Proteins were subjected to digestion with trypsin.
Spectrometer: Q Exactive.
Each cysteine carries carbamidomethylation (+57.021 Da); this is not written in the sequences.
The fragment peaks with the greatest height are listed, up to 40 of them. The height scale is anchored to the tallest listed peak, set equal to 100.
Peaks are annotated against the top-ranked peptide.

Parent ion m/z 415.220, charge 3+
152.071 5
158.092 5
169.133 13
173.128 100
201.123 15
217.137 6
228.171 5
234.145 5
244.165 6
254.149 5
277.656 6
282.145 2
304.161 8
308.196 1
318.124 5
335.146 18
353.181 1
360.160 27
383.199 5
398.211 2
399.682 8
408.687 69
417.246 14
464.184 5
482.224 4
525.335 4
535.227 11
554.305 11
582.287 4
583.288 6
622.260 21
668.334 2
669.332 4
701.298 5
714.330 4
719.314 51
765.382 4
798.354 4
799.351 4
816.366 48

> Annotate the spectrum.
335.15 -> y2, 535.23 -> y4, 622.26 -> y5, 719.31 -> y6, 360.16 -> y6^2, 816.37 -> y7, 408.69 -> y7^2, 201.12 -> b2, 525.34 -> b5, 158.09 -> y1-NH3, 318.12 -> y2-NH3, 701.30 -> y6-H2O, 798.35 -> y7-H2O, 399.68 -> y7-H2O^2, 173.13 -> a2, 228.17 -> internal VK, 282.15 -> internal PPS, 353.18 -> internal PPSA, 482.22 -> internal PPSAE, 799.35 -> y7-H2O 13C

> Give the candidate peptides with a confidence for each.
SLVKPPSAECR [99%]

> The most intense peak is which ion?
The peak at m/z 173.128 comes from a2, that is, the first 2 residues (SL), charge 1+, minus CO.

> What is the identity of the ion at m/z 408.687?
m/z 408.687 is identified as y7^2, representing the last 7 residues (PPSAECR), charge 2+.

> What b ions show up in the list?
b2 and b5.